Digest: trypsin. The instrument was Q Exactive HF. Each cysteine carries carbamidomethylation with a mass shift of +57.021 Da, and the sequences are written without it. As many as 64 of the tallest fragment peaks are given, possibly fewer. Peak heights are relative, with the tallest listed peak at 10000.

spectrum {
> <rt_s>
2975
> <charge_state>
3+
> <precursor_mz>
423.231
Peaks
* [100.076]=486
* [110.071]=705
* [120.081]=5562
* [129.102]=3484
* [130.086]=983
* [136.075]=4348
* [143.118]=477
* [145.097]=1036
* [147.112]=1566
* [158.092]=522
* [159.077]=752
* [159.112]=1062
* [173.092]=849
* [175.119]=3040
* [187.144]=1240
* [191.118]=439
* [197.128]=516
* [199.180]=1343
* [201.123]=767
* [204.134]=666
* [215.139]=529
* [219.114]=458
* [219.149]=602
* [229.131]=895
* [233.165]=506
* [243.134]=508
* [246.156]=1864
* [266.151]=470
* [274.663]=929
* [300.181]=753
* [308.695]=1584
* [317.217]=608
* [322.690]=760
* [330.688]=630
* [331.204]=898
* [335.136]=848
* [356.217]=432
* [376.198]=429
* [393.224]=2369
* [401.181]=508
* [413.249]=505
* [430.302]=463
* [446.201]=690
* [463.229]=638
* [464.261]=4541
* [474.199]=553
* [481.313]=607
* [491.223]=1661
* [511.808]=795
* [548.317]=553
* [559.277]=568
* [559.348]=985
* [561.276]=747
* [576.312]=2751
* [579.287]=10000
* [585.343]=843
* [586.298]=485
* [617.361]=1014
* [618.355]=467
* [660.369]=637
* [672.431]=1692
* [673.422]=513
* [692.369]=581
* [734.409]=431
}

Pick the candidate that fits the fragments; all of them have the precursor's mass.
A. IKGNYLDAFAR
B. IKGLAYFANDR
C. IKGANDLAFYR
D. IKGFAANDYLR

A. b and y ion matches: 8 for A, 1 for B, 1 for C and 2 for D.

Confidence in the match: 0.99
Fragment annotation: 175.119: y1 | 246.156: y2 | 393.224: y3 | 464.261: y4 | 579.287: y5 | 692.369: y6 | 413.249: b4 | 576.312: b5 | 158.092: y1-NH3 | 229.131: y2-NH3 | 376.198: y3-NH3 | 561.276: y5-H2O | 548.317: a5 | 191.118: int(AF-CO) | 219.114: int(AF) | 335.136: int(GNY) | 463.229: int(KGNY) | 120.081: imm(F) | 136.075: imm(Y)